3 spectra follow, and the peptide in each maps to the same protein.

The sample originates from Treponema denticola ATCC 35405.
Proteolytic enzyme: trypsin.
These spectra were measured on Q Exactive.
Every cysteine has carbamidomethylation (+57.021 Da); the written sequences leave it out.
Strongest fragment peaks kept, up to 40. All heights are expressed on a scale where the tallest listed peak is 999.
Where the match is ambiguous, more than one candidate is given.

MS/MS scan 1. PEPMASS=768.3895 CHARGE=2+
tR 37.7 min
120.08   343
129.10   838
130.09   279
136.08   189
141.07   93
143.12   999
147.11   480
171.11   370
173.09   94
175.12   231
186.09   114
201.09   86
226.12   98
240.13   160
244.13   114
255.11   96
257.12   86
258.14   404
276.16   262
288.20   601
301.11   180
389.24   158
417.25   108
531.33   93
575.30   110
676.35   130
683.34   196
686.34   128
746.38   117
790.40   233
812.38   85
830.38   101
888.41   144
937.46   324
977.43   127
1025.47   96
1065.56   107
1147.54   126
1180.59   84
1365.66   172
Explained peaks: y1 147.11, y2 276.16, y3 389.24, y5 575.30, y6 676.35, y7 790.40, y8 937.46, y9 1065.56, y10 1180.59, y13 1365.66, y13²⁺ 683.34, b2 171.11, b8 746.38, b12 1147.54, y1-H2O 129.10, y1-NH3 130.09, y2-H2O 258.14, a2 143.12, int. GGA 186.09, int. DK 244.13, int. GGAD 301.11, imm F 120.08
Call: AVGGADKFNTGEIEK (0.99)

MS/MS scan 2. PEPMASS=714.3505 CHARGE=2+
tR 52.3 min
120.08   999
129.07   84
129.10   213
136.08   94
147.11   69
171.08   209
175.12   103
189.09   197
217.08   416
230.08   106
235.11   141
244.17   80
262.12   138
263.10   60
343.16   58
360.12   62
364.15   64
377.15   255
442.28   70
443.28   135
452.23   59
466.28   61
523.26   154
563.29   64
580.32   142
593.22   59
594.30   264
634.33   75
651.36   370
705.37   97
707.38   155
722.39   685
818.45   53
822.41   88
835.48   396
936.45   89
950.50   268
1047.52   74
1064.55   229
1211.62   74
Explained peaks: y1 147.11, y3 466.28, y4 580.32, y5 651.36, y6 722.39, y7 835.48, y8 950.50, y9 1064.55, y10 1211.62, b2 217.08, b3 364.15, b5 593.22, y1-H2O 129.10, y4-NH3 563.29, y5-NH3 634.33, y6-NH3 705.37, y7-NH3 818.45, y9-NH3 1047.52, a2 189.09, int. ND 230.08, int. DF-CO 235.11, int. FN 262.12, int. DF 263.10, int. NDL 343.16, int. DFN 377.15, imm F 120.08, imm Y 136.08
Call: TDFNDLAANYRK (0.99)

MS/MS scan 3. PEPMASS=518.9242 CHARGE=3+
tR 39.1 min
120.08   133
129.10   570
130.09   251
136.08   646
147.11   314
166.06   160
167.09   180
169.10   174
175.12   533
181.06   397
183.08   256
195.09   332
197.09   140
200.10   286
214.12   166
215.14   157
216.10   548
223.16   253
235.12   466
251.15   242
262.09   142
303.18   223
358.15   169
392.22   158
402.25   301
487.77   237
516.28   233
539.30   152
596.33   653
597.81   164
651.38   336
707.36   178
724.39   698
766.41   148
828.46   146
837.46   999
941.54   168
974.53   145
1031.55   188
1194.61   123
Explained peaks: y1 175.12, y2 303.18, y3 402.25, y4 539.30, y5 596.33, y6 724.39, y8 974.53, y8²⁺ 487.77, y9 1031.55, y9²⁺ 516.28, y10 1194.61, y10²⁺ 597.81, b2 214.12, y6-NH3 707.36, b2-NH3 197.09, int. GH-CO 167.09, int. GH 195.09, int. HL-CO 223.16, int. HL 251.15, int. NM[+15.9949] 262.09, int. YGH 358.15, imm Y 136.08
Call: VNM[+15.9949]YGHLQGHVQR (0.99)

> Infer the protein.
Cytoplasmic filament protein A (cfpA, Q73PF7).

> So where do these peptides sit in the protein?
AVGGADKFNTGEIEK (128-142), VNMYGHLQGHVQR (145-157), TDFNDLAANYRK (437-448).

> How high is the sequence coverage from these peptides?
6% of the protein: 40 of 682 residues.